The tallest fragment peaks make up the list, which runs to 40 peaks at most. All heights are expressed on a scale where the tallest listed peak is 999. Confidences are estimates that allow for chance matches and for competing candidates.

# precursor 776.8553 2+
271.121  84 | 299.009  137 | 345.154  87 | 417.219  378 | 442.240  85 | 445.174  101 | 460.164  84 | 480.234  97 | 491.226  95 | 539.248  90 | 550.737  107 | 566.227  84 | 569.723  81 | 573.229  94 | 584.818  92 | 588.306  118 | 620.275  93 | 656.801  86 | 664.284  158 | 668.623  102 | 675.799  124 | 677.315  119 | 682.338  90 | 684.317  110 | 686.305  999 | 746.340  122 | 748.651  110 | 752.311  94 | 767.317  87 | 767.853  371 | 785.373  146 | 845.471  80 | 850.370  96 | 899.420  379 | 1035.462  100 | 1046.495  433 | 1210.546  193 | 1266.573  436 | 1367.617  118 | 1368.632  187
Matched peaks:
686.305: y6
1266.573: y11
1046.495: y9
899.420: y8
767.853: precursor-18(2+)
1368.632: y12 iso1
785.373: y7
675.799: y12-17(2+)
1367.617: y12
684.317: y12(2+)
850.370: b8-17
573.229: y5
Candidate sequences: {"NATGYFNVLN[-17.0265]DEGR": 0.70}

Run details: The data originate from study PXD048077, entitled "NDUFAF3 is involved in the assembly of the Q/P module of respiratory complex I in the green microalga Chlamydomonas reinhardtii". The sample analysed here came from Chlamydomonas reinhardtii. Conditions of this sample: material: purified mitochondria; extract: immunoprecipitation eluate. Digest: trypsin. Spectra from Q Exactive.